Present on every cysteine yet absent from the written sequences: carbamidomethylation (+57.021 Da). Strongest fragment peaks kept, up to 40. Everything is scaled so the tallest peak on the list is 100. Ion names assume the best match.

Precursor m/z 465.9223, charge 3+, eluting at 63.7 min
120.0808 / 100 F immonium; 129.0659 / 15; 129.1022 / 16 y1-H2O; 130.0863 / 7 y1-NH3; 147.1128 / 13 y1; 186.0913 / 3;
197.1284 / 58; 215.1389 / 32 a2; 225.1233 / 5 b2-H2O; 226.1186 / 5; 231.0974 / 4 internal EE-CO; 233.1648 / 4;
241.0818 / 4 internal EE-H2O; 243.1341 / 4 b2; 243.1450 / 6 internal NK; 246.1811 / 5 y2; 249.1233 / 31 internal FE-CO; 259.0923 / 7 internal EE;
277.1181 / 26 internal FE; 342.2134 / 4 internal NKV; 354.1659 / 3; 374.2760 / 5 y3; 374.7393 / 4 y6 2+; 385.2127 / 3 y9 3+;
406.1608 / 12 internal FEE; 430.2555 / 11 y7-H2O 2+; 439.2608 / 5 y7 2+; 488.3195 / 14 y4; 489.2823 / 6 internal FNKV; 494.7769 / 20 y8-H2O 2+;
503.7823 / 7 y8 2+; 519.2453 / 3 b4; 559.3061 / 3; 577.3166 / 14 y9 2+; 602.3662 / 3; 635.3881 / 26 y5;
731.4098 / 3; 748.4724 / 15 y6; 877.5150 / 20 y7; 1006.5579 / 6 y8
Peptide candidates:
  EIFEELFNKVK (confidence 0.99)
Mods: none | Chemical formula: C66H102N14O19 | Share of listed intensity explained: 82% | Cleavages seen: 9 of 10 | Source protein: Phosphoenolpyruvate carboxykinase (ATP) (pckA, A0AA86AKD5) | Location: 84-94 | Species: Sulfurospirillum multivorans

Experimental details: Species in the dataset: Sulfurospirillum multivorans and Sulfurospirillum cavolei NBRC 109482. Cleaved with trypsin. Run on Orbitrap Fusion, fragmented with HCD.